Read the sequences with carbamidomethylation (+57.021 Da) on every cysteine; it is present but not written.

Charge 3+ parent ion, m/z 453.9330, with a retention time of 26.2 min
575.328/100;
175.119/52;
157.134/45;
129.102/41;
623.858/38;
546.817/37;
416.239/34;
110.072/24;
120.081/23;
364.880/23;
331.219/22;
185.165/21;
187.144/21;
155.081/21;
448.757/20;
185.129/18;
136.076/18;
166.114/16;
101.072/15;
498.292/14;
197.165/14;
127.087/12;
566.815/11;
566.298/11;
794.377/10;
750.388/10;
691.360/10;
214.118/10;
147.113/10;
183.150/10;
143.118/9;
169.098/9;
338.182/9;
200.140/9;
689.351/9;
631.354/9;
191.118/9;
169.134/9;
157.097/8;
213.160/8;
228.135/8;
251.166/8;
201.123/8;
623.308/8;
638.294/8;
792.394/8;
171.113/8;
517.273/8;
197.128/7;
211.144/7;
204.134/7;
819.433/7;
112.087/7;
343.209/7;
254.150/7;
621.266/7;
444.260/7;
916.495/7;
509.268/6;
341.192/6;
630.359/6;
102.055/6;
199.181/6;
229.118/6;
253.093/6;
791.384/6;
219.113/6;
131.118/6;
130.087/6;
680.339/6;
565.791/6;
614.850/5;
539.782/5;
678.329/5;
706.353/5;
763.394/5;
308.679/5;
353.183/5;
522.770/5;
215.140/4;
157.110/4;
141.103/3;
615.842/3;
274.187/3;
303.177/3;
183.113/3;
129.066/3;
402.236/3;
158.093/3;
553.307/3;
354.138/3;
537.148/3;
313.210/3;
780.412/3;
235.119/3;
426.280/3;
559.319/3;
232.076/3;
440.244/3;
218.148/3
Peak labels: 575.328 y10++ | 175.119 y1 | 623.858 y11++ | 546.817 y9++ | 416.239 y11+++ | 110.072 H immonium | 364.880 y9+++ | 331.219 y2 | 448.757 y7++ | 166.114 y2++ | 498.292 y8++ | 566.815 y10-NH3++ | 183.150 a2 | 211.144 b2 | 112.087 R-NH3 immonium | 254.150 internal GPV | 614.850 y11-H2O++ | 157.110 y1-H2O | 158.093 y1-NH3 | 313.210 y2-H2O | 780.412 y6-NH3 | 440.244 y7-NH3++
Interpretation: LPGPVVTLHDRR - 99%
Elemental formula: C60H102N20O16
Theoretical neutral mass: 1358.7783 Da
Error: -0.8 ppm
Cleavages seen: 7 of 11
From protein: Stress protein (FRAAL5635, Q0RE44)
Protein positions: 95-106
Organism: Frankia alni
Stretches of unproven order: V6-D10

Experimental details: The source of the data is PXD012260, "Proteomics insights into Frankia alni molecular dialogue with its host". Source species: Frankia alni ACN14a. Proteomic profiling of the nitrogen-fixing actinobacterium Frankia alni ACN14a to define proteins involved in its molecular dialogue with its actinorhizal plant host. Sample details: strain: ACN14a. Digestion: trypsin. Analysis was carried out on Q Exactive.